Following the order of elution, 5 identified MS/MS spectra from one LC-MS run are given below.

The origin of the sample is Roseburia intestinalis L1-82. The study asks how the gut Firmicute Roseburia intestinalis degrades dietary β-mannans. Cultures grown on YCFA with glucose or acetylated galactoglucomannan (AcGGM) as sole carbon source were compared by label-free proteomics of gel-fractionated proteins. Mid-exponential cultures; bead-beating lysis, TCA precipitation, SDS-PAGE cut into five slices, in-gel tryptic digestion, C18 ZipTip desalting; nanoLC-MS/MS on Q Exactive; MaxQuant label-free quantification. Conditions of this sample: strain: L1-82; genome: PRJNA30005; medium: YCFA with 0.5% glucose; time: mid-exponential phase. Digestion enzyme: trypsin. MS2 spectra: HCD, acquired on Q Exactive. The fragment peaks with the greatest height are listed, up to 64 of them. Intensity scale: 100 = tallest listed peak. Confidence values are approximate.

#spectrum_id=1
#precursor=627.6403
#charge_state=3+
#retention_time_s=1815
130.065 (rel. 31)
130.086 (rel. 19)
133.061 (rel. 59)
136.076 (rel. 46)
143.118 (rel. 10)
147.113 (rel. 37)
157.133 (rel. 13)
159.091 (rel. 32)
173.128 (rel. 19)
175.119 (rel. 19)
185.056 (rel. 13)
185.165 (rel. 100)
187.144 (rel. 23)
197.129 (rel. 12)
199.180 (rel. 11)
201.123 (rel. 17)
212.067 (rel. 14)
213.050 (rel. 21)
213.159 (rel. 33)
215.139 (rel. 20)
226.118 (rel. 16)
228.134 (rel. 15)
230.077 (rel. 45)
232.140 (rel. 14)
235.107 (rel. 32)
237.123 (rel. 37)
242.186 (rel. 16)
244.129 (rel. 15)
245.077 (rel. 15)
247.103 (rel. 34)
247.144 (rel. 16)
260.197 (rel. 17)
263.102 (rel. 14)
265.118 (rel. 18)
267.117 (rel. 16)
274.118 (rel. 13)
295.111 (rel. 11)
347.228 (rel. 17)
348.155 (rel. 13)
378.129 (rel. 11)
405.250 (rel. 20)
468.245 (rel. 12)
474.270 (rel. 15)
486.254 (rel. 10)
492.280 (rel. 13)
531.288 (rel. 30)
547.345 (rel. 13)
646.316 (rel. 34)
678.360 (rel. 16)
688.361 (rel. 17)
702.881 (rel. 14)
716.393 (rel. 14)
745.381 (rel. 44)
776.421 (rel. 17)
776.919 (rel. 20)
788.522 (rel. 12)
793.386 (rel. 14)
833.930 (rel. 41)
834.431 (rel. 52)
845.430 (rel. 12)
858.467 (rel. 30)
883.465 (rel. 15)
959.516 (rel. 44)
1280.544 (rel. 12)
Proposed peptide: KLYSWN[Deamidated]NEEDKLINN (confidence 95%)
Peak annotations:
y(1)+ +N: 133.061
y(2)+ +N: 247.103
y(6)+: 716.393
y(7)+ +E: 845.430
b(2)+ +KL: 242.186
b(3)+ +Y: 405.250
b(4)+ +S: 492.280
b(5)+ +W: 678.360
b(6)+ +N[Deamidated]: 793.386
b(10)+: 1280.544
y(2)-NH3+: 230.077
b(4)-H2O+: 474.270
internal EDKL: 486.254
immonium Y: 136.076
immonium W: 159.091

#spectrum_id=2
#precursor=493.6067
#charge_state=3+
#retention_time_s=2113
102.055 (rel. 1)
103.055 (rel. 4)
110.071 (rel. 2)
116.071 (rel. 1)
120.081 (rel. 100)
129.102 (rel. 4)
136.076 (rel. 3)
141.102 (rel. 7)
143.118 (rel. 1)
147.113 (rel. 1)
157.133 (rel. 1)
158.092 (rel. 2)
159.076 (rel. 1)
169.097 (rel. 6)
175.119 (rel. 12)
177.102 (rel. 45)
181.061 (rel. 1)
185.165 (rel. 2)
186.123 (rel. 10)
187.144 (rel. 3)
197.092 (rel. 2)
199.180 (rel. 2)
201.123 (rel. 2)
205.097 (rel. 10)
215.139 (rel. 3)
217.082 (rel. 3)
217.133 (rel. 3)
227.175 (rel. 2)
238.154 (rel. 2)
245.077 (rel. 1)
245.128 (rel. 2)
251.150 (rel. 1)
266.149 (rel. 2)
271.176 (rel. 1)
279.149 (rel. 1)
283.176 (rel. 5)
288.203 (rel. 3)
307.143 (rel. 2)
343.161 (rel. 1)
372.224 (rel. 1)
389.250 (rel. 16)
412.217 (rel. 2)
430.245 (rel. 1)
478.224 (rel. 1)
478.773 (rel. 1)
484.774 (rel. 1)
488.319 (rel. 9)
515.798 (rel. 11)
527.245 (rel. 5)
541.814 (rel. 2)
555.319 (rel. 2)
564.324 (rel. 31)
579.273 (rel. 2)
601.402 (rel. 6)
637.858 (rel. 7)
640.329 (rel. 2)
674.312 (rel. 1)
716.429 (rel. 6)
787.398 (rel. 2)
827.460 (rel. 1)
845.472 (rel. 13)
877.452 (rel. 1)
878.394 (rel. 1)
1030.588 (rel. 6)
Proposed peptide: GFFPK[Carbamidomethyl]EDLVTLR (confidence 90%)
Peak annotations:
y(1)+ +R: 175.119
y(2)+ +L: 288.203
y(3)+ +T: 389.250
y(4)+ +V: 488.319
y(5)+ +L: 601.402
y(6)+ +D: 716.429
y(7)+ +E: 845.472
y(8)+ +K[Carbamidomethyl]: 1030.588
y(8)++: 515.798
y(9)++ +P: 564.324
y(10)++ +F: 637.858
b(2)+ +GF: 205.097
y(1)-NH3+: 158.092
y(2)-NH3+: 271.176
y(3)-NH3+: 372.224
y(3)-H2O++: 186.123
y(7)-H2O+: 827.460
y(9)-H2O++: 555.319
a(2)+: 177.102
internal TL-CO: 187.144
internal VT: 201.123
internal TL: 215.139
internal ED-CO: 217.082
internal FP-CO: 217.133
internal ED: 245.077
internal FP: 245.128
internal PK[Carbamidomethyl]: 283.176
internal PK[Carbamidomethyl]E: 412.217
internal FPK[Carbamidomethyl]: 430.245
internal PK[Carbamidomethyl]ED: 527.245
internal PK[Carbamidomethyl]EDL: 640.329
immonium E: 102.055
immonium F: 120.081

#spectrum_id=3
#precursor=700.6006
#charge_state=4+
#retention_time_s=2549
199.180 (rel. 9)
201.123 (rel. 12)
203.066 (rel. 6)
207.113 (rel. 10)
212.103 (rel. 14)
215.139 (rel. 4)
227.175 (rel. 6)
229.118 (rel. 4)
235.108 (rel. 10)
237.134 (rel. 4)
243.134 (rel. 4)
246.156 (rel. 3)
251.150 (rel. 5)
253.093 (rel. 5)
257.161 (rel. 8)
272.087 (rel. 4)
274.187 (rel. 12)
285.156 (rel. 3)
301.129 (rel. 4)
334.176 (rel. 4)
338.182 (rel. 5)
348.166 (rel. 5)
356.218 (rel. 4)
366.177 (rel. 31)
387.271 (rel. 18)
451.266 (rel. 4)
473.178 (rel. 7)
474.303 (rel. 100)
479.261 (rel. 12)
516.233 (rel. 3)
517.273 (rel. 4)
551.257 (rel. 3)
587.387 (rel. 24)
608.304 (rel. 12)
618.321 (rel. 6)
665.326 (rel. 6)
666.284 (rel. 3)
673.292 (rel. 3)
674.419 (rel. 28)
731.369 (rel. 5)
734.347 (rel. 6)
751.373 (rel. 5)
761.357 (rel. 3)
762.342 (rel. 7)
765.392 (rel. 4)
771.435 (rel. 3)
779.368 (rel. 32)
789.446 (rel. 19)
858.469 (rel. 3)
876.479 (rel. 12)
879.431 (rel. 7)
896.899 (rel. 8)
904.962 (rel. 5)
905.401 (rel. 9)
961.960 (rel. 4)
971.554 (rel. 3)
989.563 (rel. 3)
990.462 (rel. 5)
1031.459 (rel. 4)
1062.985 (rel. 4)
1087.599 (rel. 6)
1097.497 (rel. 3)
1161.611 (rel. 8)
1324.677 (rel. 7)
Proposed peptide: IDHLEGNPNFTVHYGDLSDSLSLVR selected as M+1 (confidence 99%)
Peak annotations:
y(2)+ +VR: 274.187
y(3)+ +L: 387.271
y(4)+ +S: 474.303
y(5)+ +L: 587.387
y(6)+ +S: 674.419
y(7)+ +D: 789.446
y(8)+ +S: 876.479
y(9)+ +L: 989.563
y(11)+ +GD: 1161.611
y(12)+ +Y: 1324.677
y(13)++ +H: 731.369
y(16)++ +FTV: 904.962
b(2)+ +ID: 229.118
b(3)+ +H: 366.177
b(4)+ +L: 479.261
b(5)+ +E: 608.304
b(6)+ +G: 665.326
b(7)+ +N: 779.368
b(9)+ +PN: 990.462
b(17)++: 961.960
b(19)++ +SD: 1062.985
y(2)-NH3+: 257.161
y(7)-H2O+: 771.435
y(8)-H2O+: 858.469
y(9)-H2O+: 971.554
b(3)-H2O+: 348.166
b(7)-H2O+: 761.357
b(7)-NH3+: 762.342
b(16)-NH3++: 896.899
b(20)-H2O++: 1097.497
a(2)+: 201.123
a(3)+: 338.182
a(4)+: 451.266
a(7)+: 751.373
internal SD: 203.066
internal NP: 212.103
internal LE-CO: 215.139
internal VH: 237.134
internal LE: 243.134
internal HL: 251.150
internal DH: 253.093
internal HY: 301.129
internal HYGD: 473.178

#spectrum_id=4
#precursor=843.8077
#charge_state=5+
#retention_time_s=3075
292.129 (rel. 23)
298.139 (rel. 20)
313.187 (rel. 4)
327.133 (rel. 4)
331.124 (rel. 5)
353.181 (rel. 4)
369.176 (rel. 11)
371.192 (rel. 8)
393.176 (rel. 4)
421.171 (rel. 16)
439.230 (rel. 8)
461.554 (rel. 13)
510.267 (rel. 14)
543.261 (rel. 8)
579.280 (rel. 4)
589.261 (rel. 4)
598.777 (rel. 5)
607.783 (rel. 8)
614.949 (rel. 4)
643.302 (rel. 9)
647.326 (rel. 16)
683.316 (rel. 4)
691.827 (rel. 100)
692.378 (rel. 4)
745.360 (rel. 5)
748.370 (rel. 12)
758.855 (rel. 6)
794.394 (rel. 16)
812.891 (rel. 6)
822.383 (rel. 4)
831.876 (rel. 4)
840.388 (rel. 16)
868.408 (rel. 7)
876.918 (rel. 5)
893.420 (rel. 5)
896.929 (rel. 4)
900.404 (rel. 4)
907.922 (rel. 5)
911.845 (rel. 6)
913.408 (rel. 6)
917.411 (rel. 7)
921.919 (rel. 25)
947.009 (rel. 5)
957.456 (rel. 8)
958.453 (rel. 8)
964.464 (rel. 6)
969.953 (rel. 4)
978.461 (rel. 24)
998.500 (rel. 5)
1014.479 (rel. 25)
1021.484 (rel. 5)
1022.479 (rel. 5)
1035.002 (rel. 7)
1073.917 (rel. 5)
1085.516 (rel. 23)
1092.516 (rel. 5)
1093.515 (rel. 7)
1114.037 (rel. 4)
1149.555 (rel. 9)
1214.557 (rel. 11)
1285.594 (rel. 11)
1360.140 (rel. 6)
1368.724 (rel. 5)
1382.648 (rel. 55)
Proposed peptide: ITMENRGDKDENLYYIITGAYQEIPAEAGYFHATYR selected as M+2 (confidence 99%)
Peak annotations:
y(3)+ +TYR: 439.230
y(4)+ +A: 510.267
y(5)+ +H: 647.326
y(6)+ +F: 794.394
y(7)+ +Y: 957.456
y(8)+ +G: 1014.479
y(9)+ +A: 1085.516
y(9)++: 543.261
y(10)+ +E: 1214.557
y(10)++: 607.783
y(11)+ +A: 1285.594
y(11)++: 643.302
y(12)+ +P: 1382.648
y(12)++: 691.827
y(12)+++: 461.554
y(13)++ +I: 748.370
y(14)++ +E: 812.891
y(15)++ +Q: 876.918
y(16)++ +Y: 958.453
y(18)++ +GA: 1022.479
b(5)+: 589.261
b(6)+ +R: 745.360
b(8)+ +GD: 917.411
b(13)++: 758.855
b(14)++ +Y: 840.388
b(15)++ +Y: 921.919
b(15)+++: 614.949
b(16)++ +I: 978.461
b(17)++ +I: 1035.002
b(19)++ +TG: 1114.037
b(20)++ +A: 1149.555
y(10)-H2O++: 598.777
y(12)-NH3++: 683.316
y(15)-NH3++: 868.408
b(14)-NH3++: 831.876
b(15)-NH3++: 913.408
b(16)-NH3++: 969.953
internal YQ: 292.129
internal PAE: 298.139
internal YY: 327.133
internal QEI-H2O: 353.181
internal PAEA: 369.176
internal QEI: 371.192
internal TGAY: 393.176
internal YQE: 421.171

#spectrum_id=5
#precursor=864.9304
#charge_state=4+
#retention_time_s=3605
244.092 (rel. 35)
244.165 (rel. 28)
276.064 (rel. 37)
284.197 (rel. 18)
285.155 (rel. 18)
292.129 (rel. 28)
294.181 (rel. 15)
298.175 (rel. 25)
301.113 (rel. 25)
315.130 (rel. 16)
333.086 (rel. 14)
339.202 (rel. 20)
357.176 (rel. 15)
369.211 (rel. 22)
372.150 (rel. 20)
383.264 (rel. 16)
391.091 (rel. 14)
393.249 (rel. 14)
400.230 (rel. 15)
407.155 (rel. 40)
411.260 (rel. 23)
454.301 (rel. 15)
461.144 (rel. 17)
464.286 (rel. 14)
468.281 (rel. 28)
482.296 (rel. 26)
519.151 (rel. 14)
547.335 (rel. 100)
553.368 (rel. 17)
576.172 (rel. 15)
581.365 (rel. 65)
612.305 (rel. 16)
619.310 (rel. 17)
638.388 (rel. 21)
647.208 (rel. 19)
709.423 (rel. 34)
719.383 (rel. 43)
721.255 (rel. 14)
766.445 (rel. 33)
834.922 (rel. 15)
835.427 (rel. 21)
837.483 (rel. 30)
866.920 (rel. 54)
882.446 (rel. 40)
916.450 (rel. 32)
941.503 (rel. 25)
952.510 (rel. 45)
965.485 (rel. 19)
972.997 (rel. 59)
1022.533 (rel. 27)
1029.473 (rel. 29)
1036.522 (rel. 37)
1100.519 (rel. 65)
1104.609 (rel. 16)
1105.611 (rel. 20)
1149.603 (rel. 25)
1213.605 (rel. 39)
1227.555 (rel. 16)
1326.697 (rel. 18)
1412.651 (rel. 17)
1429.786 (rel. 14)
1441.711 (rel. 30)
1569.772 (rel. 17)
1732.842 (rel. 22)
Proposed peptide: VPTIGIGAGADC[Carbamidomethyl]DGQVLVYQDLLAM[Oxidation]YGDFRPK selected as M+1 (confidence 85%); PVTIGIGAGADC[Carbamidomethyl]DGQVLVYQDLLAM[Oxidation]YGDFRPK selected as M+1 (confidence 5%)
Peak annotations (top candidate):
y(2)+ +PK: 244.165
y(4)+ +FR: 547.335
y(6)+ +GD: 719.383
y(7)+ +Y: 882.446
y(8)+ +M[Oxidation]: 1029.473
y(9)+ +A: 1100.519
y(10)+ +L: 1213.605
y(11)+ +L: 1326.697
y(12)+ +D: 1441.711
y(13)+ +Q: 1569.772
y(14)+ +Y: 1732.842
y(14)++: 866.920
y(15)++ +V: 916.450
y(16)++ +L: 972.997
y(17)++ +V: 1022.533
b(3)+ +VPT: 298.175
b(4)+ +I: 411.260
b(5)+ +G: 468.281
b(6)+ +I: 581.365
b(7)+ +G: 638.388
b(8)+ +A: 709.423
b(9)+ +G: 766.445
b(10)+ +A: 837.483
b(11)+ +D: 952.510
b(13)+ +C[Carbamidomethyl]D: 1227.555
b(15)+ +GQ: 1412.651
y(8)-CH4SO+: 965.485
y(9)-CH4SO+: 1036.522
y(10)-CH4SO+: 1149.603
y(14)-CH4SO++: 834.922
b(4)-H2O+: 393.249
a(4)+: 383.264
a(6)+: 553.368
internal QD: 244.092
internal DC[Carbamidomethyl]: 276.064
internal IGI: 284.197
internal GQV: 285.155
internal YQ: 292.129
internal DGQ: 301.113
internal AGAD: 315.130
internal C[Carbamidomethyl]DG: 333.086
internal QDL: 357.176
internal PTIG: 369.211
internal DC[Carbamidomethyl]D: 391.091
internal YQD: 407.155
internal C[Carbamidomethyl]DGQ: 461.144
internal PTIGI: 482.296
y(14)-CH4SO++ isotope: 835.427